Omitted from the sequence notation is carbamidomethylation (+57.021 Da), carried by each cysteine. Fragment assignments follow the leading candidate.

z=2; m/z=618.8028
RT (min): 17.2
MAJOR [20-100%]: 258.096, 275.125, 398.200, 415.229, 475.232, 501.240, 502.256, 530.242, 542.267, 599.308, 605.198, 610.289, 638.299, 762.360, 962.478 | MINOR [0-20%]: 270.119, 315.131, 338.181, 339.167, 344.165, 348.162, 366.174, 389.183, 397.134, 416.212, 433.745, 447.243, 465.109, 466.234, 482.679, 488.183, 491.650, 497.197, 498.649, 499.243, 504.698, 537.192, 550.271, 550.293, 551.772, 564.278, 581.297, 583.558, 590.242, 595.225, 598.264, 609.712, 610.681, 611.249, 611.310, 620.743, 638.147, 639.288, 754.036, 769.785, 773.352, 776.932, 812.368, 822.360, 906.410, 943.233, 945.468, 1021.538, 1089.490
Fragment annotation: 415.229 = y4; 502.256 = y5; 599.308 = y6; 762.360 = y7; 962.478 = y9; 550.271 = y10++; 275.125 = b2; 475.232 = b4; 638.299 = b5; 398.200 = y4-NH3; 581.297 = y6-H2O; 945.468 = y9-NH3; 447.243 = a4; 610.289 = parent-NH3++; 338.181 = int(HSI); 501.240 = int(HSIY)
Candidates:
1. HHSIYPSPGNK (0.99)
PTMs: none
Elemental formula: C55H81N17O16
Mass error: -11.0 ppm
Matched intensity: 45%
Cleavages seen: 6 of 10
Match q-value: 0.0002
Precursor neutral mass: 1235.591 Da
Specificity: one end was not made by the enzyme

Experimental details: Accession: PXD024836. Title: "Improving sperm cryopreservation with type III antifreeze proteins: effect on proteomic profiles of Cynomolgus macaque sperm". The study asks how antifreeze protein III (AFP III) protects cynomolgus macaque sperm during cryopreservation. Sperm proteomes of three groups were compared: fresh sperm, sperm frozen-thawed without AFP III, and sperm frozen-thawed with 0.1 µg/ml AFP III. The sample: organism: Macaca fascicularis; material: sperm. The digesting enzyme was trypsin. MS/MS acquired on timsTOF Pro.